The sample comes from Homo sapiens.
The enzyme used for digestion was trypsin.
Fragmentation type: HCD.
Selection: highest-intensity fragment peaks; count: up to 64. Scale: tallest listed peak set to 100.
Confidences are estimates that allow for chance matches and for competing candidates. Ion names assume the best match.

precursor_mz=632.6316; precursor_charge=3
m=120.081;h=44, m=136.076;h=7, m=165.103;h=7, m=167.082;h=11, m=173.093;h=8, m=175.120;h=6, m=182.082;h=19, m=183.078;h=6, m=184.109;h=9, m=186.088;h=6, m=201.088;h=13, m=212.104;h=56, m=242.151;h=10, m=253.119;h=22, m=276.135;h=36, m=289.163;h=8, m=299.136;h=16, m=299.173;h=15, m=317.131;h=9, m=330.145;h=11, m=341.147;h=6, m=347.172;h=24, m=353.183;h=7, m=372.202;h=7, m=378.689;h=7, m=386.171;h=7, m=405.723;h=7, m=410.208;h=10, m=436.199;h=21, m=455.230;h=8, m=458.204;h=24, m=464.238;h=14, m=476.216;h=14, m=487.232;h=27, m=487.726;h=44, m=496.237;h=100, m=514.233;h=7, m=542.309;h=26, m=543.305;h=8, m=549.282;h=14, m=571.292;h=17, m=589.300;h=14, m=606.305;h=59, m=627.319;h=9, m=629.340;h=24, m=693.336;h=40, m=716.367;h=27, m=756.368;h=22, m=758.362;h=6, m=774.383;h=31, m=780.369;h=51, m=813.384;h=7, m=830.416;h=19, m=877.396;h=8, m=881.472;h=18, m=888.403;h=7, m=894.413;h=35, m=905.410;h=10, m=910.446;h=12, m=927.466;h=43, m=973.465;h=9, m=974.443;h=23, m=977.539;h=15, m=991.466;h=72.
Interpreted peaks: 175.12 -> y1 +R; 289.16 -> y2 +N; 436.20 -> y3 +M[Oxidation]; 549.28 -> y4 +L; 606.31 -> y5 +G; 693.34 -> y6 +S; 347.17 -> y6++; 780.37 -> y7 +S; 894.41 -> y8 +N; 991.47 -> y9 +P; 496.24 -> y9++; 201.09 -> b2 +EA; 476.22 -> b4 +FQ; 589.30 -> b5 +L; 774.38 -> b7 +QG; 372.20 -> y3-CH4SO; 542.31 -> y5-CH4SO; 629.34 -> y6-CH4SO; 716.37 -> y7-CH4SO; 830.42 -> y8-CH4SO; 927.47 -> y9-CH4SO; 973.47 -> y9-H2O; 974.44 -> y9-NH3; 464.24 -> y9-CH4SO++; 487.23 -> y9-H2O++; 487.73 -> y9-NH3++; 183.08 -> b2-H2O; 330.15 -> b3-H2O; 458.20 -> b4-H2O; 571.29 -> b5-H2O; 756.37 -> b7-H2O; 888.40 -> b8-NH3; 173.09 -> a2; 184.11 -> int PN-CO; 186.09 -> int QG; 212.10 -> int PN; 242.15 -> int QL; 276.14 -> int FQ; 299.14 -> int PNS; 299.17 -> int LQG; 317.13 -> int QGM; 386.17 -> int PNSS; 120.08 -> immonium F
Proposed sequence: EAFQLQGMPNSSGLM[Oxidation]NR
Estimated probability: 99%
Runners-up: none in contention
Molecular formula: C78H126N24O27S2; Calculated monoisotopic mass: 1894.8666 Da; Error: +3.4 ppm; Backbone bonds with an ion: 13 of 16; From protein: Fatty-acid amide hydrolase 2 (FAAH2, Q6GMR7); Protein positions: 132-148; Species: Homo sapiens; Observed mass: 1894.873 Da; Order taken from the database: E1-A2, F3-Q4, Q6-G7